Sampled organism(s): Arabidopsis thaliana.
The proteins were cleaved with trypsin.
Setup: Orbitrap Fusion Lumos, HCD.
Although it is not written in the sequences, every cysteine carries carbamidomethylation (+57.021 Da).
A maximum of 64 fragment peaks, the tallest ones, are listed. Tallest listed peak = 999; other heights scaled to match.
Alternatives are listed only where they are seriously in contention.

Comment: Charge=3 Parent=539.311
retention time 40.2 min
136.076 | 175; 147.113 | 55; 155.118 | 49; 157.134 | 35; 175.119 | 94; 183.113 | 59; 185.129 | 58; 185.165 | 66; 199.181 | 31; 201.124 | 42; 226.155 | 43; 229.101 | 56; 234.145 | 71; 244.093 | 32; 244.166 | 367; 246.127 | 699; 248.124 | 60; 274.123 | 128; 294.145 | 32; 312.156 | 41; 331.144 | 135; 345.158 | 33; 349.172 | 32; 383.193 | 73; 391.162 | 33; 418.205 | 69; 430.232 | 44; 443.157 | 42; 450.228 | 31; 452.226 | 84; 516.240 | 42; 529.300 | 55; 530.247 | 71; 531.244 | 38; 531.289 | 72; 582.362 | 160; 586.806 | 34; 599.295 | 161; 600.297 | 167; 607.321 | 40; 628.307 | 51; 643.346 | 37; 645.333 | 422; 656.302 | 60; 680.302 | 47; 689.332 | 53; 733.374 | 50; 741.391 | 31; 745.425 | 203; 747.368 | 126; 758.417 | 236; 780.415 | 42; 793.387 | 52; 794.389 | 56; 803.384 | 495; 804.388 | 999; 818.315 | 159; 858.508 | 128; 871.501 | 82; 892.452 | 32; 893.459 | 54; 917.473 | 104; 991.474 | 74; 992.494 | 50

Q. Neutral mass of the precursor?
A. Evaluating 3 × (m/z − 1.00728) gives 1614.911 Da.

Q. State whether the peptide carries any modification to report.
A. Modifications to report: none.

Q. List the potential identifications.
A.
1) SAKPVVYLINLNER (0.99)

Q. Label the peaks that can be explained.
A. 175.12 -> y1; 418.21 -> y3; 531.29 -> y4; 645.33 -> y5; 758.42 -> y6; 871.50 -> y7; 582.36 -> b6; 745.43 -> b7; 858.51 -> b8; 628.31 -> y5-NH3; 741.39 -> y6-NH3; 136.08 -> imm. Y

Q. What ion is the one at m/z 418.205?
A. The identity of the m/z 418.205 peak is y3: the last 3 residues (NER), charge 1+.

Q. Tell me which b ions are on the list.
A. b6, b7 and b8.

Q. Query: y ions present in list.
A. y1, y3, y4, y5, y6 and y7.

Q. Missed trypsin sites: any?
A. Missed cleavages: none.